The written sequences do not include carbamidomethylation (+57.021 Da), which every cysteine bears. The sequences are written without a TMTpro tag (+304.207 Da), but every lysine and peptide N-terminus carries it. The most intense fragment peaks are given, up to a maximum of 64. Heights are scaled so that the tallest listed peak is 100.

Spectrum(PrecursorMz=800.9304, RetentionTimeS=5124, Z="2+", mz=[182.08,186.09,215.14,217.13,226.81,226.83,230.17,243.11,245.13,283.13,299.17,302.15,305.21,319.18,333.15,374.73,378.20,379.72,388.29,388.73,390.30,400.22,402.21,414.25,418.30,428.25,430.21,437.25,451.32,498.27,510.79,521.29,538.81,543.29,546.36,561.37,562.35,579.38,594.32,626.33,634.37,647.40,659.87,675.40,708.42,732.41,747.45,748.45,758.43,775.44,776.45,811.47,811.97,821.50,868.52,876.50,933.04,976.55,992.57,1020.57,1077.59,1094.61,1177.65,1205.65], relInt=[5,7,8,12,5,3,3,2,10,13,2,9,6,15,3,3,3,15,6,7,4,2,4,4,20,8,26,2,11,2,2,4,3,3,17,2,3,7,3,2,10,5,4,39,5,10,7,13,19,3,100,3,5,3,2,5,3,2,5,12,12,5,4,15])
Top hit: LQETPFGQLTY [99%]
Formula: C68[13C]7H114N14[15N]2O22
Calculated monoisotopic mass: 1599.8469 Da
Error: -0.4 ppm
Share of listed intensity explained: 67%
Bonds covered: 9 of 10
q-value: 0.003
Protein: Elongation factor G 2 (fusA2, Q6MP77)
Species: Bdellovibrio bacteriovorus
Termini: one end was not made by the enzyme
Order not fixed by the main ion series: P5-F6
Interpreted peaks:
- 182.08: y1
- 186.09: int(GQ)
- 215.14: int(LT)
- 217.13: int(PF-CO)
- 245.13: int(PF)
- 283.13: y2
- 299.17: int(GQL)
- 302.15: int(PFG)
- 305.21: whole tag
- 333.15: int(FGQ)
- 378.20: y3-H2O
- 390.30: a1
- 400.22: int(GQLT)
- 418.30: b1
- 430.21: int(PFGQ)
- 543.29: int(PFGQL)
- 546.36: b2
- 647.40: a3
- 675.40: b3
- 748.45: a4
- 758.43: b4-H2O
- 776.45: b4
- 992.57: a6
- 1020.57: b6
- 1077.59: b7
- 1177.65: a8
- 1205.65: b8

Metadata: Digestion protease: trypsin. Measured on Orbitrap Fusion Lumos.